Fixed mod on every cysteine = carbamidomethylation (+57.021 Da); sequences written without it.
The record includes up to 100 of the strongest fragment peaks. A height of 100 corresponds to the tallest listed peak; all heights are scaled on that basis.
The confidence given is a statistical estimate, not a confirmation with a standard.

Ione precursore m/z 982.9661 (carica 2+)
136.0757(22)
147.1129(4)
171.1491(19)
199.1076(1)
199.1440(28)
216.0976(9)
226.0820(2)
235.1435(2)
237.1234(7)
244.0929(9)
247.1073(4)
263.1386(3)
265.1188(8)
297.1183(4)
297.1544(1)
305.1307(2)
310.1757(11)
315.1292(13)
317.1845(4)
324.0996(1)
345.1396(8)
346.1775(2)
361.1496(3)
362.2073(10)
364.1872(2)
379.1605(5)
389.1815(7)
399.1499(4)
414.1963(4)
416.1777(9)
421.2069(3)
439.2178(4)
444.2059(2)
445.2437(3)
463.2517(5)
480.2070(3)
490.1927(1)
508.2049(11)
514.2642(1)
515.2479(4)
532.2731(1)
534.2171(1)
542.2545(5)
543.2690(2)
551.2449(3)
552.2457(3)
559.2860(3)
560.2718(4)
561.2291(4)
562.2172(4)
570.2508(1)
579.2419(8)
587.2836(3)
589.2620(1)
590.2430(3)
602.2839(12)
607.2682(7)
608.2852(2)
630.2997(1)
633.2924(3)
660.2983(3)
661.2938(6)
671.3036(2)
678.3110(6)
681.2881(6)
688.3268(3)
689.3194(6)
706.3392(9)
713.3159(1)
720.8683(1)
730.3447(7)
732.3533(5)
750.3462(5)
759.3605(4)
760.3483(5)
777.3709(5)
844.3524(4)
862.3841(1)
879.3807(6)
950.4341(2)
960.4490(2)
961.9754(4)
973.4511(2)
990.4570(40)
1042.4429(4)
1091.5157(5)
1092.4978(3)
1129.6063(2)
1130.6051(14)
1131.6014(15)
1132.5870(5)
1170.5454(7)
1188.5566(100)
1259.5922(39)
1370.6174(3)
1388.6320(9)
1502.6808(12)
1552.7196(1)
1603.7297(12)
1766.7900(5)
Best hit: VVYTNEAPTPYQYEYK, probability 99%
Modified residues: none
Species: Psylliodes chrysocephalus
Order not shown by the fragments: P8-T9, P10-Y11
Matched peaks:
ion	m/z
Imm-Y	136.0757
y1	147.1129
a2	171.1491
internal PT	199.1076
b2	199.1440
internal TN	216.0976
internal NE-H2O	226.0820
internal VY-CO	235.1435
internal YT-CO	237.1234
internal NE	244.0929
internal YT-H2O	247.1073
internal VY	263.1386
internal YT	265.1188
internal NEA-H2O	297.1183
y2	310.1757
internal NEA	315.1292
internal TNE	345.1396
internal VYT-H2O	346.1775
internal YTN-H2O	361.1496
b3	362.2073
internal VYT	364.1872
internal YTN	379.1605
internal PYQ	389.1815
internal TNEA	416.1777
y3-H2O	421.2069
y3	439.2178
b4-H2O	445.2437
b4	463.2517
internal YTNE	508.2049
internal PYQY	552.2457
b5-H2O	559.2860
b5-NH3	560.2718
internal PTPYQ	587.2836
y4	602.2839
y10^2	630.2997
internal PYQYE	681.2881
b6-H2O	688.3268
b6-NH3	689.3194
b6	706.3392
y5-NH3	713.3159
y5	730.3447
internal PTPYQY	750.3462
b7-H2O	759.3605
b7-NH3	760.3483
b7	777.3709
internal PYQYEY	844.3524
y7	990.4570
y9-H2O	1170.5454
y9	1188.5566
y10	1259.5922
y11-H2O	1370.6174
y11	1388.6320
y12	1502.6808
y13	1603.7297
y14	1766.7900

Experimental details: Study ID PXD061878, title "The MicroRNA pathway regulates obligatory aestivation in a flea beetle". The sample is from Psylliodes chrysocephalus. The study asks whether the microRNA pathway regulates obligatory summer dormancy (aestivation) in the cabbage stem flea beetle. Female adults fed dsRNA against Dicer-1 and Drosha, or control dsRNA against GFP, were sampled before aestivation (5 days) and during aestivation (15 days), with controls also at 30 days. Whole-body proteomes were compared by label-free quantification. The sample: material: whole body, adult females (pool of 4). Protein digestion was performed with trypsin. Which instrument and fragmentation? Q Exactive and HCD.